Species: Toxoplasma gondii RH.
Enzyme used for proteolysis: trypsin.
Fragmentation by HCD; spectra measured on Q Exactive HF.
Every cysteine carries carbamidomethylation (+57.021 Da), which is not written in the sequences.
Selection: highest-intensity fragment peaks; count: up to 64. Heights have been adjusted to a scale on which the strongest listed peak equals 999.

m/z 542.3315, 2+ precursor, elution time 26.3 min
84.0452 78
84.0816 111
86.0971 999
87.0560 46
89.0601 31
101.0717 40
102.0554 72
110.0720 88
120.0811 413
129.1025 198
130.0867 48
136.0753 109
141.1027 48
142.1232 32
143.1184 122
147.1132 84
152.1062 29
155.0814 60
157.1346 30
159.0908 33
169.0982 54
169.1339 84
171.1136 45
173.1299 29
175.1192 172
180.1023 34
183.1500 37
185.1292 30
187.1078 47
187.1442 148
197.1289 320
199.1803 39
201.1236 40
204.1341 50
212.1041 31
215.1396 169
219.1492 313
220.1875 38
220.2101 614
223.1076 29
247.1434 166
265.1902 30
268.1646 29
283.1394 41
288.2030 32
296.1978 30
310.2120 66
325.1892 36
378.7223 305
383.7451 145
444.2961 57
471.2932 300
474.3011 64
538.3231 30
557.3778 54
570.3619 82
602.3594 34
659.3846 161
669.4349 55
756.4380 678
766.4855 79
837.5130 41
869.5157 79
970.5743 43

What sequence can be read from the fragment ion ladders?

Precursor record: m/z 542.3315 | charge 2+ | neutral mass 1082.648 Da.

For the y series, read from the C-terminus and start from water plus a proton (19.018):
y1 175.1192: +156.1014 = R
y2 288.2030: +113.0838 = L/I
y? 474.3011: +186.0981 = a gap that may be W, or S + V (this step gives no order)
y? 602.3594: +128.0583 = Q
y? 659.3846: +57.0252 = G
y? 756.4380: +97.0534 = P
y? 869.5157: +113.0777 = L/I
y? 970.5743: +101.0586 = T
Difference between MH+ and the last y ion: 113.08 = L/I

Partial sequence: LTLPGQ<186.0981>LR. Any L could be I.

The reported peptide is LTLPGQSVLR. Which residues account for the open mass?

The gap of 186.0981 is SV, calculated 186.100.
Total: 1082.645 Da calculated, 1082.648 Da from the precursor.

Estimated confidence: near certain
Identified fragments: 86.0971 immonium L/I; 756.4380 y7; 197.1289 b2-H2O; 378.7223 y7++; 175.1192 y1; 215.1396 b2; 659.3846 y6; 187.1442 a2; 869.5157 y8; 84.0452 immonium Q-NH3; 310.2120 b3-H2O; 474.3011 y4; 155.0814 internal PG; 169.0982 internal SV-H2O; 187.1078 internal SV; 970.5743 y9; 283.1394 internal PGQ; 101.0717 immonium Q; 602.3594 y5; 288.2030 y2; 268.1646 internal LPG